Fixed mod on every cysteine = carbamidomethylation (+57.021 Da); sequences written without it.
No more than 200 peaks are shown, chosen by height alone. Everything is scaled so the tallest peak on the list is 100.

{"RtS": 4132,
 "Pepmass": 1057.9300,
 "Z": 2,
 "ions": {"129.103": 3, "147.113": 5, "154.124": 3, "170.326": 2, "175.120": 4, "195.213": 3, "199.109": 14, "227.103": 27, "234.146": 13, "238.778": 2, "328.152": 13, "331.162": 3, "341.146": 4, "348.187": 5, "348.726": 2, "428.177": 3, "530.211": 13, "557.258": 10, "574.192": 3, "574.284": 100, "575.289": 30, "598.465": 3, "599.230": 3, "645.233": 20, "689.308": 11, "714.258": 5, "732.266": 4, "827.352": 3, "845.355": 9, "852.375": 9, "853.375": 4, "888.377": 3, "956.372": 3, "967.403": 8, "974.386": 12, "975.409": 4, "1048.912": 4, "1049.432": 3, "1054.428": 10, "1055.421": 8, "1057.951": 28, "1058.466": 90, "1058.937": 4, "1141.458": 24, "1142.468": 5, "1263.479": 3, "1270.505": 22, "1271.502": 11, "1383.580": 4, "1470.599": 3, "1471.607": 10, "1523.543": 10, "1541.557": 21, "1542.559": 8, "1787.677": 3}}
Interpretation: PETSDDSLESSDYDPENSK [0.99]
Formula: C85H127N21O42
Monoisotopic mass: 2113.8447 Da
Matched intensity: 73%
Backbone bonds with an ion: 15 of 18
Protein's organism: Homo sapiens
Measured neutral mass: 2113.845 Da
Order taken from the database: P1-E2, S4-D5, P15-E16
Fragment matches: [(129.103, "y1-18"), (147.113, "y1"), (199.109, "a2"), (227.103, "b2"), (234.146, "y2"), (328.152, "b3"), (331.162, "y3-17"), (341.146, "PEN internal"), (348.187, "y3"), (428.177, "PENS internal"), (530.211, "b5"), (557.258, "y5-17"), (574.284, "y5"), (575.289, "y5 13C"), (645.233, "b6"), (689.308, "y6"), (714.258, "b7-18"), (732.266, "b7"), (827.352, "b8-18"), (845.355, "b8"), (852.375, "y7"), (853.375, "y7 13C"), (956.372, "b9-18"), (967.403, "y8"), (974.386, "b9"), (1048.912, "parent-18^2"), (1049.432, "parent-17^2"), (1054.428, "y9"), (1141.458, "y10"), (1142.468, "y10 13C"), (1263.479, "b12"), (1270.505, "y11"), (1271.502, "y11 13C"), (1383.580, "y12"), (1470.599, "y13"), (1523.543, "b14-18"), (1541.557, "b14"), (1542.559, "b14 13C"), (1787.677, "y16")]

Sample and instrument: Source species: Homo sapiens. Sample details: strain: MCF7; material: cell line. Precursors were fragmented using HCD.